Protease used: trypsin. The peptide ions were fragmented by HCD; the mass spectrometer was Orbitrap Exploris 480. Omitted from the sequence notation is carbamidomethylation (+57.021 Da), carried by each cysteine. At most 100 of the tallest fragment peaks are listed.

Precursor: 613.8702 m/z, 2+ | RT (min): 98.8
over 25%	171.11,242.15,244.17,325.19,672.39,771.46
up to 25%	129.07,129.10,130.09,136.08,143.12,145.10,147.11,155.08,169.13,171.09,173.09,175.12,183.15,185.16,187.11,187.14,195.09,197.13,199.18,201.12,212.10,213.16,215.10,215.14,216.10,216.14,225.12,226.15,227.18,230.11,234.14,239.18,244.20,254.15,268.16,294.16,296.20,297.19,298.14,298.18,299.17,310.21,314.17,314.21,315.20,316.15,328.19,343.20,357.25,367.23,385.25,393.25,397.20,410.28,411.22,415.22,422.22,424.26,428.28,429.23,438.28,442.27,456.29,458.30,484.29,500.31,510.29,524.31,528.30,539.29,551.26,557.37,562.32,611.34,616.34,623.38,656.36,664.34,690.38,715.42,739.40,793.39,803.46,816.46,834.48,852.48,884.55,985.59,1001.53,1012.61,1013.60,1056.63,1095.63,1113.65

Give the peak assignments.
- y1 +K, 147.11
- y2 +P, 244.17
- y3 +L, 357.25
- y4 +T, 458.30
- y6 +DV, 672.39
- y7 +V, 771.46
- y8 +L, 884.55
- y9 +T, 985.59
- y10 +A, 1056.63
- y11 +G, 1113.65
- b2 +LG, 171.11
- b3 +A, 242.15
- b4 +T, 343.20
- b5 +L, 456.29
- y1-H2O, 129.10
- y1-NH3, 130.09
- y2-H2O, 226.15
- y6-NH3 2+, 328.19
- y9-H2O 2+, 484.29
- b4-H2O, 325.19
- b5-H2O, 438.28
- b9-H2O, 852.48
- a2, 143.12
- a4, 315.20
- a5, 428.28
- int(GA), 129.07
- int(AT-CO), 145.10
- int(AT-H2O), 155.08
- int(AT), 173.09
- int(LV-CO), 185.16
- int(VD-CO), 187.11
- int(TL-CO), 187.14
- int(TL-H2O), 197.13
- int(VT), 201.12
- int(GAT-H2O), 212.10
- int(LV), 213.16
- int(VD), 215.10
- int(TL), 215.14
- int(GAT), 230.11
- int(DVT-H2O), 298.14
- int(VDV), 314.17
- int(DVT), 316.15
- int(ATLV), 385.25
- int(VDVT), 415.22
- int(TLVD), 429.23

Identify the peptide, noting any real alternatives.
LGATLVDVTLPK [99%]

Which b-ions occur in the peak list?
b2, b3, b4 and b5.

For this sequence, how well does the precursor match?
Error -1.9 ppm vs. calculated m/z 613.8714.

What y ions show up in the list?
y1, y2, y3, y4, y6, y7, y8, y9, y10 and y11.